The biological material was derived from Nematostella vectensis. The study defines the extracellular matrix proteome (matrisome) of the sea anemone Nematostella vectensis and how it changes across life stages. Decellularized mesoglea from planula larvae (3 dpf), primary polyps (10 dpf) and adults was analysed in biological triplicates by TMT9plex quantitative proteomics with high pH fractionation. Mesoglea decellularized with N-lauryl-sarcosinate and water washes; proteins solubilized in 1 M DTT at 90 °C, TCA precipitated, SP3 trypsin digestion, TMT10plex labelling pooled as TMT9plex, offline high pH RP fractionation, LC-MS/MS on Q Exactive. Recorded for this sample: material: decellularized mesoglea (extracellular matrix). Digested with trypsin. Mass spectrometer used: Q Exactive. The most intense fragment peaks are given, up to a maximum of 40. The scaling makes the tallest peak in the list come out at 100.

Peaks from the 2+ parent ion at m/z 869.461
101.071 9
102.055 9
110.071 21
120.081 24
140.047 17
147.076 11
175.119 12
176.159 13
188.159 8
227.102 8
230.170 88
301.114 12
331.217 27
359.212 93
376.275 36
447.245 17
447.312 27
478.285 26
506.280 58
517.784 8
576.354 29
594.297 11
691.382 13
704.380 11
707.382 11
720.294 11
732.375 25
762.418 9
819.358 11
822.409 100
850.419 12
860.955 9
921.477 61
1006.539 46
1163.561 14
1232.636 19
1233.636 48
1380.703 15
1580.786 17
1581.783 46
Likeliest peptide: [+229.1629]-EFPEPFADEAK[+229.1629]
Chance of being right: 99%
Modified residues: a TMT 6/10/11-plex tag on the N-terminus and a TMT 6/10/11-plex tag on K11
Chemical formula: C75[13C]8H122N14[15N]2O24
Calculated mass: 1736.9027 Da
Protein match: Staphylococcal nuclease domain-containing protein 1 (NEMVEDRAFT_v1g183195, A7RXU0)
Position in protein: 228-238
Measured neutral mass: 1736.907 Da
Residues the ladder does not order: P3-E4, P5-F6
What each peak is: y1 376.28 | y2 447.31 | y3 576.35 | y4 691.38 | y5 762.42 | y7 1006.54 | y9 1232.64 | b1 359.21 | b2 506.28 | b4 732.38 | a1 331.22 | a2 478.29 | a4 704.38 | int PE 227.10 | imm. E 102.06 | imm. F 120.08 | intact tag 230.17